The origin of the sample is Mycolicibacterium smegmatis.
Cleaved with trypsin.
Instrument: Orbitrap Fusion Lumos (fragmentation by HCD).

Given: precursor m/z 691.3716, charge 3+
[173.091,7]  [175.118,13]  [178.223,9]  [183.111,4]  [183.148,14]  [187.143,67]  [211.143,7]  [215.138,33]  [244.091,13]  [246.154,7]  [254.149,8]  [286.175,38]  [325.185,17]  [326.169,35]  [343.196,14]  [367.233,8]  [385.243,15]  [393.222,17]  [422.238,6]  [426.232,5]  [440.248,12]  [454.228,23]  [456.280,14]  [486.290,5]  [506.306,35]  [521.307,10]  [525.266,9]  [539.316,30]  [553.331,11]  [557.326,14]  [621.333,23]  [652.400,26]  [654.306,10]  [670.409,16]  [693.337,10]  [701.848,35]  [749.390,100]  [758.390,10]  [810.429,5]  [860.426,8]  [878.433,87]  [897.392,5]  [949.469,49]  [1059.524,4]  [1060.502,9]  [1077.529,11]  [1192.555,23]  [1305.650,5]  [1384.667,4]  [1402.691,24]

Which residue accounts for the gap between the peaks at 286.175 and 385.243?
The spacing comes out at 99.068. That corresponds to valine (V), residue mass 99.068.

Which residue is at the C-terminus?
That is arginine (R).

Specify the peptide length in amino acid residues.
Length: 20 residues.

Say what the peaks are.
y1 +R at 175.118; y2 +A at 246.154; y3 +F at 393.222; y4 +I at 506.306; y5 +D at 621.333; y7 +GA at 749.390; y8 +E at 878.433; y9 +A at 949.469; y10 +Q at 1077.529; y11 +D at 1192.555; y13 +PL at 1402.691; y13++ at 701.848; y14++ +L at 758.390; b2 +TI at 215.138; b3 +A at 286.175; b4 +V at 385.243; b5 +T at 486.290; b6 +A at 557.326; b7 +L at 670.409; y8-H2O at 860.426; y10-H2O at 1059.524; y10-NH3 at 1060.502; y13-H2O at 1384.667; y13-NH3++ at 693.337; b4-H2O at 367.233; b6-H2O at 539.316; b7-H2O at 652.400; a2 at 187.143; internal TA at 173.091; internal LP-CO at 183.148; internal LP at 211.143; internal DQ at 244.091; internal PLD at 326.169; internal AVTA at 343.196; internal PLDQ at 454.228; internal PLDQA at 525.266; internal PLDQAE at 654.306

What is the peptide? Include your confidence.
#1 TIAVTALPLDQAEGADIFAR 0.99

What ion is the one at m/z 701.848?
The peak at m/z 701.848 belongs to y13++, i.e. the last 13 residues (PLDQAEGADIFAR), charge 2+.